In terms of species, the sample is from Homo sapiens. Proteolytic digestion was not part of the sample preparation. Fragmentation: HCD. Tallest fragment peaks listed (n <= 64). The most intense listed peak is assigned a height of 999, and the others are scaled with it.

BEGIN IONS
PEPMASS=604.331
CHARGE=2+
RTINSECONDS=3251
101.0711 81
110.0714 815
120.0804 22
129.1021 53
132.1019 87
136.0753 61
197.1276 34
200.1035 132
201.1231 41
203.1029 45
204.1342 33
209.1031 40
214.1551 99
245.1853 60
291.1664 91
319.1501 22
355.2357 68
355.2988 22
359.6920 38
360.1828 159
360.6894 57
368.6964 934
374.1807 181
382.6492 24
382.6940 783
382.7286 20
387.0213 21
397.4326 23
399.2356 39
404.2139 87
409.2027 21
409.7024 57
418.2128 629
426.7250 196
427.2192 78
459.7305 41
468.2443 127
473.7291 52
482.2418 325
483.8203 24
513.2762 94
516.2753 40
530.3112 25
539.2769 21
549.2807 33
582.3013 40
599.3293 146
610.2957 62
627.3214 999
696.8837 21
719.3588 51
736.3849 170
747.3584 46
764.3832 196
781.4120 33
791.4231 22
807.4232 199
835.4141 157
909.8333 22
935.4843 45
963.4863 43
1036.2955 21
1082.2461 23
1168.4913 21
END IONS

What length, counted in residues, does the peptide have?
The peptide has 10 residues.

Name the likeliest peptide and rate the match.
RLENNHAQLL (confidence 0.99)

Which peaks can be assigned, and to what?
101.0711,Imm-Q
110.0714,Imm-H
132.1019,y1
200.1035,internal-AQ
209.1031,internal-HA
245.1853,y2
355.2357,y3-18
374.1807,b6-17^2
382.6940,b6^2
399.2356,b3
409.2027,b7-18^2
409.7024,b7-17^2
418.2128,b7^2
473.7291,b8-17^2
482.2418,b8^2
513.2762,b4
599.3293,a5
610.2957,b5-17
627.3214,b5
736.3849,a6
747.3584,b6-17
764.3832,b6
807.4232,a7
835.4141,b7

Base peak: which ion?
The ion observed at m/z 627.3214 is b5. It represents the first 5 residues (RLENN), charge 1+.